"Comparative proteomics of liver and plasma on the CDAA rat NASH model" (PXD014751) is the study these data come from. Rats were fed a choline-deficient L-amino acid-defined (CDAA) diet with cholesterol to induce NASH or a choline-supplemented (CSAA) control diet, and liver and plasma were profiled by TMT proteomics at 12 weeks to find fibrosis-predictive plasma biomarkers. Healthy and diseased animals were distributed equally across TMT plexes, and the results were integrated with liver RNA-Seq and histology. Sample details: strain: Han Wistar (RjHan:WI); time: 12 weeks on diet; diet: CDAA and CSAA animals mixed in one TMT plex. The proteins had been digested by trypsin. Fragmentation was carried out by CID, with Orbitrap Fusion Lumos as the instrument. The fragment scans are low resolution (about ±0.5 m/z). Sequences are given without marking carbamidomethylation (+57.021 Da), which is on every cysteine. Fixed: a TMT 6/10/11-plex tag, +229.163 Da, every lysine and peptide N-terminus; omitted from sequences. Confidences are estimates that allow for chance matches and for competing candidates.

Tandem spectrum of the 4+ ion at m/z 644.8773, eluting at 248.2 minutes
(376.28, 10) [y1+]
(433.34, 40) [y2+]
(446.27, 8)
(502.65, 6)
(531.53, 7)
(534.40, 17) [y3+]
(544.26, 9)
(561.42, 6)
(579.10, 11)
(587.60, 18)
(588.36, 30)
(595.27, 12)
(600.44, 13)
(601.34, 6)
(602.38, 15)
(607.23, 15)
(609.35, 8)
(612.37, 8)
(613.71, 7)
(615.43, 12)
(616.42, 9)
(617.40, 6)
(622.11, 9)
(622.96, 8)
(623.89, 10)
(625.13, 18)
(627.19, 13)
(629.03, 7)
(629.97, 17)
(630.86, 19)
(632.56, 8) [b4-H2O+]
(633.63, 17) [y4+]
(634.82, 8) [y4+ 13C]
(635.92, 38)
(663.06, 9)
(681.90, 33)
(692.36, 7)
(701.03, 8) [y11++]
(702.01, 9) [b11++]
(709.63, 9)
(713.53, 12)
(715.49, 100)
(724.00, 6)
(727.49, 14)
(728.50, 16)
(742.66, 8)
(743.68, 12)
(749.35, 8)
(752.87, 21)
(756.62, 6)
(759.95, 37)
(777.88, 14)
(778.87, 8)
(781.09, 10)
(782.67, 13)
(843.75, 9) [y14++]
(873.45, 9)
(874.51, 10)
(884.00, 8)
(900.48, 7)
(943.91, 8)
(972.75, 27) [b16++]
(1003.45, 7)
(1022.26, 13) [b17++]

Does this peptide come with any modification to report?
No, none to report.

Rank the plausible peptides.
FSSVQLLGDLLFHISGVTGK
Estimated probability: 0.99

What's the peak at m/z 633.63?
It is y4+ at m/z 633.63: the last 4 residues (VTGK), charge 1+.

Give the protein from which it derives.
Stalled ribosome sensor GCN1 (Gcn1, F1LRI5), residues 1833 to 1852 (other genes whose proteins hold it: 1).

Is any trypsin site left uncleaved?
No missed cleavages.